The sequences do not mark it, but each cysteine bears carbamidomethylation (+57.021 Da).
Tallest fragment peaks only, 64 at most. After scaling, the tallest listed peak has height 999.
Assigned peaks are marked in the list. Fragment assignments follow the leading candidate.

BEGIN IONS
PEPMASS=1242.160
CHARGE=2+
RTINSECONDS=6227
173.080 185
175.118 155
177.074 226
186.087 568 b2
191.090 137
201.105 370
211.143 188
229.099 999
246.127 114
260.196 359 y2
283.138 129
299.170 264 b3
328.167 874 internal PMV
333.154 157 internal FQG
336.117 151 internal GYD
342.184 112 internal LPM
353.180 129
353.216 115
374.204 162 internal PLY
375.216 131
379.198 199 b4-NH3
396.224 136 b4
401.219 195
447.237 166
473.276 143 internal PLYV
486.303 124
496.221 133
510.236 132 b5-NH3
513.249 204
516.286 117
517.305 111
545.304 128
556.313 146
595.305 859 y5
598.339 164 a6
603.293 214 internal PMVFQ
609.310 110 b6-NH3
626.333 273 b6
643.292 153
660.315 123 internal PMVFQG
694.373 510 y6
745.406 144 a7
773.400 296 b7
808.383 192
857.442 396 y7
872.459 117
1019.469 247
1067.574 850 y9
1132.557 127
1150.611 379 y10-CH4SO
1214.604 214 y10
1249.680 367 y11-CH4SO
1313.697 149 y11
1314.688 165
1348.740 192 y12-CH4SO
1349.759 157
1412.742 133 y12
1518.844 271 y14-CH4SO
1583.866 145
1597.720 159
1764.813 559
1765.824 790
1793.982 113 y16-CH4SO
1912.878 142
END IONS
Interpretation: ANLPMVFQGLVVM[Oxidation]PLYVGYDLK
ID confidence: high, 90%
Explained intensity: 56%; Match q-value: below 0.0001

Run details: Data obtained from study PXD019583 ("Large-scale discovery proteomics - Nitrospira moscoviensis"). Organism: Nitrospira moscoviensis. The protease used was trypsin. Instrument: Q Exactive.